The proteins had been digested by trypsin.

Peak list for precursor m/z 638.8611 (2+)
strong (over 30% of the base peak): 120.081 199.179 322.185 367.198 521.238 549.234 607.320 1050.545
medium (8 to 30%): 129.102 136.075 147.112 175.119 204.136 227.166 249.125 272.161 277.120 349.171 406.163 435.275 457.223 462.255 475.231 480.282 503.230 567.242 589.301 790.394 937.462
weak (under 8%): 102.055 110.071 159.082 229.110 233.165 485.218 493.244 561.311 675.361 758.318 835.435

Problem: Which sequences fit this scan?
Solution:
1. LILFDNVISDK | almost certain, 99%

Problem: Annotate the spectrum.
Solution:
120.081	immonium F
199.179	a2
1050.545	y9
937.462	y8
272.161	y5-H2O²⁺
790.394	y7
129.102	y1-H2O
349.171	y3
147.112	y1
462.255	y4
675.361	y6